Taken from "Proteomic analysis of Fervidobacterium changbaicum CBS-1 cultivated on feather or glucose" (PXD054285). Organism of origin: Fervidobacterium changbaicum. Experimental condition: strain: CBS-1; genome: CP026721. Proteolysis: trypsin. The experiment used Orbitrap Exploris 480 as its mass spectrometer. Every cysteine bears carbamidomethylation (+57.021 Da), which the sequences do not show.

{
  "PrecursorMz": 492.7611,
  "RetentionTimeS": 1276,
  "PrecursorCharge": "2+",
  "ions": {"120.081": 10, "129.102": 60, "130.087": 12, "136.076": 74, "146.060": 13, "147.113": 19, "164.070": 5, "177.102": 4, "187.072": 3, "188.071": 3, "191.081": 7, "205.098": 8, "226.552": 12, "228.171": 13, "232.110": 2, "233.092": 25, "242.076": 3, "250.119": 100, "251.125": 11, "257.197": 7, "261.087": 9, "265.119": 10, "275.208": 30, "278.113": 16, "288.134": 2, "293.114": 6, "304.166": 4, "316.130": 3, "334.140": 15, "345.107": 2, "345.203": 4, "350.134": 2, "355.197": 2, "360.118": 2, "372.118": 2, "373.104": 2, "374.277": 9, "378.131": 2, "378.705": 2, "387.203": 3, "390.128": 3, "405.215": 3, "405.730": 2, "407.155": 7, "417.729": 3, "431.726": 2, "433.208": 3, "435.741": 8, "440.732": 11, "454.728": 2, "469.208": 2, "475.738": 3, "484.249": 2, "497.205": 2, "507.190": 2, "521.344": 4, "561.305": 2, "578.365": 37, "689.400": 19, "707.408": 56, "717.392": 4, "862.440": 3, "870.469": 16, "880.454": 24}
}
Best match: NYEGFVKK (99%)
Modifications: none | Molecular formula: C46H69N11O13 | Calculated monoisotopic mass: 983.5076 Da | Precursor mass error: +0.0 ppm | Matched intensity: 78% | Bonds covered: 7 of 7 | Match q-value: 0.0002 | Protein: Protein translocase subunit SecY (secY, A0ABX5QRV1) | Precursor neutral mass: 983.508 Da | Order not shown by the fragments: none
Peak identities: 250.12 a2; 136.08 imm. Y; 129.10 y1-H2O; 707.41 y6; 578.37 y5; 275.21 y2; 689.40 y6-H2O; 147.11 y1; 870.47 y7; 278.11 b2; 334.14 int EGF; 228.17 int VK; 130.09 y1-NH3; 120.08 imm. F; 265.12 int YE-CO; 261.09 b2-NH3; 374.28 y3; 205.10 int GF; 435.74 y7++; 407.16 b3; 257.20 y2-H2O; 293.11 int YE; 521.34 y4; 304.17 int GFV; 345.20 y6-H2O++; 177.10 int GF-CO; 433.21 int EGFV; 187.07 int EG; 390.13 b3-NH3; 316.13 int EGF-H2O; 484.25 precursor-NH3++; 350.13 int YEG; 497.21 int YEGF